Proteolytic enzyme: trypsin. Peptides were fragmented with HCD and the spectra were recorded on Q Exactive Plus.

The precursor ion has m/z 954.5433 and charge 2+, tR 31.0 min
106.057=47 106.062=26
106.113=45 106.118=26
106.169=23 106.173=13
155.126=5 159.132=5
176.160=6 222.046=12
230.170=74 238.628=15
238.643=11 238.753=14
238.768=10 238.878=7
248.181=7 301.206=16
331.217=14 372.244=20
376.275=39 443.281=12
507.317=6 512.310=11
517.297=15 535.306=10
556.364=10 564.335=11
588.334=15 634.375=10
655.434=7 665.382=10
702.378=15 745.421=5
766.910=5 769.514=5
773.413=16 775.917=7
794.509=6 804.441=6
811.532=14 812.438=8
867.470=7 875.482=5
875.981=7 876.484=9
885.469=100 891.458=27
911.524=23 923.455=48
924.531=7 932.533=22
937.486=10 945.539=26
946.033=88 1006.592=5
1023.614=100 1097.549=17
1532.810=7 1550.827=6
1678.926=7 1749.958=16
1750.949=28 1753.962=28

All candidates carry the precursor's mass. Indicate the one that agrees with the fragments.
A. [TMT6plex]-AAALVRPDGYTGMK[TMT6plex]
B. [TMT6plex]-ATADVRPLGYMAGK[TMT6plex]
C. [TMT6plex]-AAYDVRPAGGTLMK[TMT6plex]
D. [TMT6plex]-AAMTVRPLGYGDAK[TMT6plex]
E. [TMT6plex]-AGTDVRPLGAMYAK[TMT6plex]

A - [TMT6plex]-AAALVRPDGYTGMK[TMT6plex]. Tally of matched b and y ions: 17 for A, 5 for B, 8 for C, 6 for D and 8 for E.

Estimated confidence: 0.99
Labelled peaks: y(1) (376.28); y(2) (507.32); y(3) (564.34); y(4) (665.38); y(6) (885.47); y(8) (1097.55); y(13)^2+ (804.44); b(1) (301.21); b(2) (372.24); b(3) (443.28); b(4) (556.36); b(5) (655.43); b(6) (811.53); b(8) (1023.61); b(8)^2+ (512.31); b(13) (1532.81); b(13)^2+ (766.91); b(6)-NH3 (794.51); b(8)-NH3 (1006.59); parent-H2O^2+ (945.54); parent-NH3^2+ (946.03); intact tag (230.17)